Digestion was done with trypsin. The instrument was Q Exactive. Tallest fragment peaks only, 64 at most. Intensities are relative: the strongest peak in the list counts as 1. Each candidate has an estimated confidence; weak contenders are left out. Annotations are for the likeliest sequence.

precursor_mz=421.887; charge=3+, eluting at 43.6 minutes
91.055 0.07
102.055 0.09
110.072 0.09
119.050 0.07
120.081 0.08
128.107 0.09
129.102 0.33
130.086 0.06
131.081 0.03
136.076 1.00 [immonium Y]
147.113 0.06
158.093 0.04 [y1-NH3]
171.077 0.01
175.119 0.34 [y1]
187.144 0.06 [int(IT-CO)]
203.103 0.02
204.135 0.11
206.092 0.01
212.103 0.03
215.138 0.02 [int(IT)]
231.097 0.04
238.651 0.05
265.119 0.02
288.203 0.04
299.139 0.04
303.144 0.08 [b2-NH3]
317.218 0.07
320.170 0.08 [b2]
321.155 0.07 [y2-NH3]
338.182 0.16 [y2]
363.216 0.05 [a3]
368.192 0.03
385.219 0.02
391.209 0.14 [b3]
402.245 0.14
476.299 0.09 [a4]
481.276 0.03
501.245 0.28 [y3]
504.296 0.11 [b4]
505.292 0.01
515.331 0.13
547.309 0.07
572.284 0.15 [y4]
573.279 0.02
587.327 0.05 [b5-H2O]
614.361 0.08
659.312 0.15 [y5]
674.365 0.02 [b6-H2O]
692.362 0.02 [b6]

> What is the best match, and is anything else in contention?
YRAITSAYYR (high)

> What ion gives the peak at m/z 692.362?
The m/z 692.362 peak is b6, meaning the first 6 residues (YRAITS), charge 1+.

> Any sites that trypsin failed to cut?
Yes, 1: after R2.

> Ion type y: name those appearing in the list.
y1, y2, y3, y4 and y5.